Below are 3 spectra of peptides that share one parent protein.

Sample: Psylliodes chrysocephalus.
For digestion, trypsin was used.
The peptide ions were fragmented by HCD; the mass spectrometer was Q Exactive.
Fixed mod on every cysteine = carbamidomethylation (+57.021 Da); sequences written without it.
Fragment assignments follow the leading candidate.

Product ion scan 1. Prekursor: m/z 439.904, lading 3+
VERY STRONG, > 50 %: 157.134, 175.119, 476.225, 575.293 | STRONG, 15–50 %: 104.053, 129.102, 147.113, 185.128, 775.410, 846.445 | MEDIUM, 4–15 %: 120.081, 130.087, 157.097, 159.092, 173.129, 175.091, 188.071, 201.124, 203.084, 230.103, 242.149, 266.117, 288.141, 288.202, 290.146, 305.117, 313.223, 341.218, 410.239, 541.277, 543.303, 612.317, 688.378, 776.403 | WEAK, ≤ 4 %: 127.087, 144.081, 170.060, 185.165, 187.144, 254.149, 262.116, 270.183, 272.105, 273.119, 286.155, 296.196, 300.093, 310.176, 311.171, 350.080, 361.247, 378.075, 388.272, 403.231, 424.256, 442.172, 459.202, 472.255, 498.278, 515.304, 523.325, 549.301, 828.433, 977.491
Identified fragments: 104.053: Imm-M | 129.102: internal-GV-CO | 157.097: internal-GV | 157.134: a2 | 159.092: Imm-W | 173.129: internal-SL-CO | 175.091: internal-MA-CO | 175.119: y1 | 185.128: b2 | 201.124: internal-SL | 203.084: internal-MA | 230.103: y3-NH3++ | 242.149: b3 | 270.183: internal-LGV | 273.119: y2-NH3 | 286.155: internal-VW | 290.146: y2 | 313.223: a4 | 341.218: b4 | 459.202: y3-NH3 | 472.255: b5 | 476.225: y3 | 575.293: y4 | 612.317: b7-H2O | 688.378: y5 | 775.410: y6 | 828.433: y7-H2O | 846.445: y7 | 977.491: y8
Potential peptides:
1. ALGVMASLVWDR [firm, 99%]

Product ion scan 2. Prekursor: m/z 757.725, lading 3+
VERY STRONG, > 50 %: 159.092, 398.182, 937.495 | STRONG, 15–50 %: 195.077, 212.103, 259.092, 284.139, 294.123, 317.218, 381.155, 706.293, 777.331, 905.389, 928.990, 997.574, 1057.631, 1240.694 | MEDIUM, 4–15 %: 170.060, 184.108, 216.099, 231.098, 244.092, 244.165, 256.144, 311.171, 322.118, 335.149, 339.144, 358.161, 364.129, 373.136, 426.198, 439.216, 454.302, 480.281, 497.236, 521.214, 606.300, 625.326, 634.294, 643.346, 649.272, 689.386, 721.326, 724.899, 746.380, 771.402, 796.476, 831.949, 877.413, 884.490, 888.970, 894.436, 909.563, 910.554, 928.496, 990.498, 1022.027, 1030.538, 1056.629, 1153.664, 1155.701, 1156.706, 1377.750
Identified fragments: 159.092: Imm-W | 184.108: a2 | 195.077: b2-NH3 | 212.103: b2 | 256.144: internal-PW-CO | 284.139: internal-PW | 311.171: internal-PNV | 317.218: y3 | 381.155: b3-NH3 | 398.182: b3 | 426.198: internal-PNVD | 454.302: internal-VLLQ | 480.281: y4 | 497.236: internal-PNVDA | 634.294: internal-PNVDAH | 643.346: y5 | 689.386: y12++ | 724.899: y13++ | 771.402: y6 | 831.949: y15++ | 884.490: y7 | 888.970: y16++ | 928.496: y17-H2O++ | 928.990: y17-NH3++ | 937.495: y17++ | 997.574: y8 | 1022.027: y18-NH3++ | 1030.538: y18++ | 1153.664: y10 | 1240.694: y11 | 1377.750: y12
Potential peptides:
1. NPWPNVDAHSGVLLQYYGLK [firm, 99%]
Another precursor seems to contribute: NEEYEDFLTNLQAGGAGECR, charge 3, m/z 758.33; its peaks: 244.092: b2 | 335.149: y2 | 373.136: b3 | 521.214: y4 | 649.272: y6 | 706.293: y7 | 777.331: y8 | 905.389: y9

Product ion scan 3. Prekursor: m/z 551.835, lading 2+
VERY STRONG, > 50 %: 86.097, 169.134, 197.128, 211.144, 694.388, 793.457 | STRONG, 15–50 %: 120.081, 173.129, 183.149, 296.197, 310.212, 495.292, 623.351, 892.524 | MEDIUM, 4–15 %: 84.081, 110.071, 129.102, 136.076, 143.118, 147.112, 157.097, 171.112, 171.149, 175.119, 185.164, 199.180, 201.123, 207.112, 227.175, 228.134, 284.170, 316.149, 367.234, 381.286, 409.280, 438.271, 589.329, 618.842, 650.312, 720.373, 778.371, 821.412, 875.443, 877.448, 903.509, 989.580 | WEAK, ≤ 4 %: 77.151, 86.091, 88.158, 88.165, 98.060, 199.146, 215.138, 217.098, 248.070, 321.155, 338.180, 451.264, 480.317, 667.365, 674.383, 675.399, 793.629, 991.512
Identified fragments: 86.097: Imm-L/I | 136.076: Imm-Y | 143.118: internal-VA-CO | 169.134: internal-PV-CO | 171.112: internal-VA | 171.149: internal-VV-CO | 175.119: y1 | 183.149: a2 | 197.128: internal-PV | 199.146: internal-VV | 211.144: b2 | 215.138: internal-TI | 296.197: internal-PVV | 310.212: b3 | 321.155: y2-NH3 | 338.180: y2 | 367.234: internal-PVVA | 381.286: a4 | 409.280: b4 | 438.271: internal-PVVAA | 451.264: y3 | 480.317: b5 | 495.292: y9++ | 623.351: y5 | 694.388: y6 | 793.457: y7 | 892.524: y8 | 989.580: y9
Potential peptides:
1. LPVVAATIYR [firm, 99%]

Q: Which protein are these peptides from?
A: Citrate synthase (PSYICH_LOCUS8557, A0A9P0CYN4).

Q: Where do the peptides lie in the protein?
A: LPVVAATIYR (212-221), NPWPNVDAHSGVLLQYYGLK (399-418), ALGVMASLVWDR (432-443).

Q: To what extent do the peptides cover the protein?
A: 42 of 467 amino acid residues (9%).